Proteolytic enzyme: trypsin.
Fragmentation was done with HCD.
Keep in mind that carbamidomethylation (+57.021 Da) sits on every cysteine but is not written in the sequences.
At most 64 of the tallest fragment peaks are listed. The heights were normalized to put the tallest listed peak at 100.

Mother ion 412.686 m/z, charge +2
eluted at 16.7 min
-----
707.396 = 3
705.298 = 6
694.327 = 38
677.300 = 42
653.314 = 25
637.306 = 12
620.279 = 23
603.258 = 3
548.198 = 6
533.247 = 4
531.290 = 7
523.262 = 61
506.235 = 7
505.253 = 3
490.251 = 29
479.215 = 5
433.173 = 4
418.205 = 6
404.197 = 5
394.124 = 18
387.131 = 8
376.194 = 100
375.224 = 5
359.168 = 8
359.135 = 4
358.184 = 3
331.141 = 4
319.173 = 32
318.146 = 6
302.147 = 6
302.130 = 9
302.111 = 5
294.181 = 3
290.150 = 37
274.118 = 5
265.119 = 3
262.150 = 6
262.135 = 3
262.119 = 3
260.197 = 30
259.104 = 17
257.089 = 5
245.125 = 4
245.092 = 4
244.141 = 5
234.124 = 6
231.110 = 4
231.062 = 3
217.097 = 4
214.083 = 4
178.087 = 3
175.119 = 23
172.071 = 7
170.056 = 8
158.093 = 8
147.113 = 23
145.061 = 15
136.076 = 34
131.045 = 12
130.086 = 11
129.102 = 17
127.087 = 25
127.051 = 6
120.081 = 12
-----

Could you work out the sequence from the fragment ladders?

Precursor m/z 412.686, charge 2+, neutral mass 823.357 Da.

y series, read from the C-terminus, beginning at water plus a proton (19.018):
y1 175.119: +156.101 = R
y2 262.150: +87.031 = S
y3 319.173: +57.023 = G
y4 376.194: +57.021 = G
y5 523.262: +147.068 = F
y6 637.306: +114.044 = N
y7 694.327: +57.021 = G
From the end of the y ladder to the whole peptide (MH+): 130.04 = S with the terminal +43.01

With a proton (1.007) as the starting point, the b ladder from the N-terminus reads:
b1 131.045: +130.038 = S with the terminal +43.01
b3 302.111: +171.066 = a gap that fits G + N (order open)

Answer: the peptide is [Carbamyl]-SGNFGGSR, with calculated mass 823.357 Da.

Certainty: very high, 99%
Ion assignments: immonium F = 120.08; int GS-18 = 127.05; b1 = 131.05; int GS = 145.06; y1-17 = 158.09; b2-18 = 170.06; int GN = 172.07; y1 = 175.12; int NF-28 = 234.12; y2-18 = 244.14; y2-17 = 245.13; int NF = 262.12; y5^2 = 262.14; y2 = 262.15; a3 = 274.12; b3 = 302.11; y3-17 = 302.15; y3 = 319.17; y4-18 = 358.18; y4-17 = 359.17; y4 = 376.19; y5-18 = 505.25; y5-17 = 506.24; y5 = 523.26; y6-17 = 620.28; y6 = 637.31; y7-17 = 677.30; y7 = 694.33